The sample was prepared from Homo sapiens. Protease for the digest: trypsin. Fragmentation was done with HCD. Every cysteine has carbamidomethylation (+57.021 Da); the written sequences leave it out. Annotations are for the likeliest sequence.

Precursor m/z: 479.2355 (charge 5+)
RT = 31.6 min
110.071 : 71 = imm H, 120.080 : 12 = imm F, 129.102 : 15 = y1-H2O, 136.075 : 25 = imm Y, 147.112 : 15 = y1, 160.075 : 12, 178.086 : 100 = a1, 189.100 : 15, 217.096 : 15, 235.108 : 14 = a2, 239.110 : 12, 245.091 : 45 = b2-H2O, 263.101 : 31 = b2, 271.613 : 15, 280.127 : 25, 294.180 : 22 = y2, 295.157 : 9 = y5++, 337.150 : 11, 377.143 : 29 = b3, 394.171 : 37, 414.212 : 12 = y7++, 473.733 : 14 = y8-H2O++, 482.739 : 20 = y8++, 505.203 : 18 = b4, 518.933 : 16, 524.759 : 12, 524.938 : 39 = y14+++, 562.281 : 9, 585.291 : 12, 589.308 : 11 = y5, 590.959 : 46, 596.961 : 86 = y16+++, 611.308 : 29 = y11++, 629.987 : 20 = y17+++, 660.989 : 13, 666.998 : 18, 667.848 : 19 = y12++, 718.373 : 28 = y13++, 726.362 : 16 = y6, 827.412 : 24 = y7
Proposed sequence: [Acetyl]-YGNQVSEHTLGTVHTHSAHFK
Confidence in the match: firm
Molecular formula: C105H154N32O33 | Mass error: +2.3 ppm | Share of listed intensity explained: 73% | Backbone bonds with an ion: 14 of 20 | From protein: Amine oxidase [copper-containing] 3 (AOC3, Q16853) | Position in protein: 507-527 | Precursor neutral mass: 2391.141 Da | Order taken from the database: Y1-G2, S6-E7, G11-V13, S17-H19